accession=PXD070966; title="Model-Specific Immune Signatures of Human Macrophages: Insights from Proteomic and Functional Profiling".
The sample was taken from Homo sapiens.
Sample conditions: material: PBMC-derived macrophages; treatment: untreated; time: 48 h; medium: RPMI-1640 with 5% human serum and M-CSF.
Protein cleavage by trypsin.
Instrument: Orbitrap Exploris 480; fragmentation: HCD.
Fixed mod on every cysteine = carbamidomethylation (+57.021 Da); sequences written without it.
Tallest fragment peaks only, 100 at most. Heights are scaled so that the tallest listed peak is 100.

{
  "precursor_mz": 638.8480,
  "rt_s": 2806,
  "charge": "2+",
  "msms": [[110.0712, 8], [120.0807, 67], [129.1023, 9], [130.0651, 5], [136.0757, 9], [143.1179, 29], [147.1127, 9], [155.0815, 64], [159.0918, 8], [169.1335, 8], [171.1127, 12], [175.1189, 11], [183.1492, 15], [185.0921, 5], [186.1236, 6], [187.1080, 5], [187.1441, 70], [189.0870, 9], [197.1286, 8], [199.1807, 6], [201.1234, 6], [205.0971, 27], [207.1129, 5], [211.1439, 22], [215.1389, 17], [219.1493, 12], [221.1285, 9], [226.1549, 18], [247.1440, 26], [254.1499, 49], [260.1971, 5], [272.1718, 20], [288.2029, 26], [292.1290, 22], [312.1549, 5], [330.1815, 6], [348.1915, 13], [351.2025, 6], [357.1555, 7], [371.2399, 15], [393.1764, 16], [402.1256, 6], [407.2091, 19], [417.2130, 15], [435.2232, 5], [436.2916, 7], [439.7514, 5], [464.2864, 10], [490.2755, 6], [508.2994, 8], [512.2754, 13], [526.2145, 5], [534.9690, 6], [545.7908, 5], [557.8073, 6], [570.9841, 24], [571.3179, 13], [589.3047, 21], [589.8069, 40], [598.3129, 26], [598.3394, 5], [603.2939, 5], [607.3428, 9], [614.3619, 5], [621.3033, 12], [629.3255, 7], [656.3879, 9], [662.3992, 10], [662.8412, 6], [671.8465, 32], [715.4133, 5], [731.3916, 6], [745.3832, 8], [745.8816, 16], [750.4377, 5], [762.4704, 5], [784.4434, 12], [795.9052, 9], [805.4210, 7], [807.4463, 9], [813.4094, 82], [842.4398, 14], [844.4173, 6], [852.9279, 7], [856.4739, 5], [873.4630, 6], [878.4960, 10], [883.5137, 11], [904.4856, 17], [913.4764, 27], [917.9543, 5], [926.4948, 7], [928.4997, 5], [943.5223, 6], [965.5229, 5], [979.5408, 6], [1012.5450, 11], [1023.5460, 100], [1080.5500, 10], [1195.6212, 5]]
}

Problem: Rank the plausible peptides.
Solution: PGVPLPSPEDLR
Confidence: 99%
Could also be: -

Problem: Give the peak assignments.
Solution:
155.0815 → b2+
175.1189 → y1+
226.1549 → a3+
254.1499 → b3+
288.2029 → y2+
351.2025 → b4+
407.2091 → y7++
436.2916 → a5+
464.2864 → b5+
512.2754 → y9++
526.2145 → int PSPED
629.3255 → y5+
813.4094 → y7+
926.4948 → y8+
1023.5460 → y9+

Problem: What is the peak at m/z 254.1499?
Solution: The signal at m/z 254.1499 is annotated b3+: the first 3 residues (PGV), charge 1+.